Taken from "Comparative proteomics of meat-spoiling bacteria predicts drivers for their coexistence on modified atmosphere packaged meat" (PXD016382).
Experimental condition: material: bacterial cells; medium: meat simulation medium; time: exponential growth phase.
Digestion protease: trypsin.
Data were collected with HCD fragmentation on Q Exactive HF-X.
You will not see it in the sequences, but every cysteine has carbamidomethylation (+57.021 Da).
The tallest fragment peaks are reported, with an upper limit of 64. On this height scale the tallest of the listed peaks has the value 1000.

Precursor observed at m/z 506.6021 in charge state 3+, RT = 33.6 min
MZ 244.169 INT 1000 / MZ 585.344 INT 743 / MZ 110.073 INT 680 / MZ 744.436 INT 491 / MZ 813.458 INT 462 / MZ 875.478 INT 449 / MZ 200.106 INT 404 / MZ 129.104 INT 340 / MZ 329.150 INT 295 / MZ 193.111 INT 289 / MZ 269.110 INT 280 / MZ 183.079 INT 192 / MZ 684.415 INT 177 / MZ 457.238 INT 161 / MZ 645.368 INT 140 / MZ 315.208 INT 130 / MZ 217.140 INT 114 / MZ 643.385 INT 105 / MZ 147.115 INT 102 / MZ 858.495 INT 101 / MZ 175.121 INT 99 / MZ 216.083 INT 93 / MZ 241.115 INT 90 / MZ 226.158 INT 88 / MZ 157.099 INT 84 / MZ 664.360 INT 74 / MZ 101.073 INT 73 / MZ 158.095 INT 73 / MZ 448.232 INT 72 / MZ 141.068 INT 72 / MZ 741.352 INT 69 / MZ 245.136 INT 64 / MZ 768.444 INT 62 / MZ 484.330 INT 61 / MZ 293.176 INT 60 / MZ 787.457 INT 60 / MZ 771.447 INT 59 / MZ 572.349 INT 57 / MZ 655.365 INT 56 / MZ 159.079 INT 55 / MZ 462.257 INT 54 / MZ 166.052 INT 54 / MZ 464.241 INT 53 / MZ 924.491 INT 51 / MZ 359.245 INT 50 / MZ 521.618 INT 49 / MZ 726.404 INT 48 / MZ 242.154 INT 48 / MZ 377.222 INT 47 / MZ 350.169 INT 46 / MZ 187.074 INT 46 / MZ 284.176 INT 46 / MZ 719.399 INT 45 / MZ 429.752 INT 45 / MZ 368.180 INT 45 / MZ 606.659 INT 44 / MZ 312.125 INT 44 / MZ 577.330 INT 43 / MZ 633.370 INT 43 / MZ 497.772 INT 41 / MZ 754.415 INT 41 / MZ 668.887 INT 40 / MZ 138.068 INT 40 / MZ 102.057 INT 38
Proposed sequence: GEAKPEELSIETSK
Probability correct: 90%
Modifications: none
Chemical formula: C64H108N16O26
Error: +14.7 ppm
Matched intensity: 9%
Bond coverage: 6 of 13
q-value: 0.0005
Neutral mass: 1516.784 Da
Order not shown by the fragments: G1-E2, A3-E7, E11-S13
Fragment matches: 147.115 = y1, 464.241 = y4, 577.330 = y5, 664.360 = y6, 187.074 = b2, 741.352 = b7, 129.104 = y1-H2O, 159.079 = a2, 102.057 = imm E
Further peaks fit a co-eluting peptide: AQEVPEAIR, 2+, precursor 506.78. Ions: 175.121 = y1, 200.106 = b2, 329.150 = b3, 359.245 = y3, 585.344 = y5, 684.415 = y6, 813.458 = y7